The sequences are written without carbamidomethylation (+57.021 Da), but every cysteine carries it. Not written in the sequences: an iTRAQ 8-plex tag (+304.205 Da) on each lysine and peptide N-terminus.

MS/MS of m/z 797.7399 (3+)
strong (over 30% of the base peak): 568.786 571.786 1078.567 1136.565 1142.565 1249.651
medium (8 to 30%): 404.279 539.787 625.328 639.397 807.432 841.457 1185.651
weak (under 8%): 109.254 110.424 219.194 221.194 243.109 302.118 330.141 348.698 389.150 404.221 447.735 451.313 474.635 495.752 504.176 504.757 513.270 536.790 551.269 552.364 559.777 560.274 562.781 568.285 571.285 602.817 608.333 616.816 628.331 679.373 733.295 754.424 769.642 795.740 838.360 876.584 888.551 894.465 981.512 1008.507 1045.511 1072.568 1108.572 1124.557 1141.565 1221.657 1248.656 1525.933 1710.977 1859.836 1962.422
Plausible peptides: {"VGM(ox)AQSNQIPGM(ox)SDSTK": 0.98}
Modified residues: oxidation on M3 and oxidation on M12; Formula: C84[13C]14H167N27[15N]2O35S2; Monoisotopic mass: 2390.2031 Da; Mass error: -2.2 ppm; Bonds covered: 14 of 16; Neutral mass: 2390.198 Da; Order taken from the database: G2-M3, G11-M12
Peak annotations:
* 571.786 = y8++
* 1142.565 = y8
* 1136.565 = b8
* 1249.651 = b9
* 1078.567 = y8-CH4SO
* 807.432 = b5
* 539.787 = y8-CH4SO++
* 404.279 = b1
* 639.397 = y3
* 841.457 = y5
* 1185.651 = b9-CH4SO
* 1008.507 = b7
* 894.465 = b6
* 302.118 = int. PGM(ox)
* 679.373 = b4
* 754.424 = y4
* 1045.511 = y7
* 608.333 = b3
* 552.364 = y2
* 504.176 = int. PGM(ox)SD
* 1072.568 = b8-CH4SO
* 628.331 = y9++
* 1124.557 = y8-H2O
* 330.141 = int. QSN
* 562.781 = y8-H2O++
* 243.109 = int. NQ
* 451.313 = y1
* 1221.657 = a9
* 389.150 = int. PGM(ox)S
* 981.512 = y7-CH4SO
* 1108.572 = a8

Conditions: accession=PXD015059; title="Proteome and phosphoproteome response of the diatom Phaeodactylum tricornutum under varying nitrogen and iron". Organism: Phaeodactylum tricornutum. Experimental condition: material: cells; fraction: fraction 2. Instrument of acquisition: LTQ Orbitrap Velos.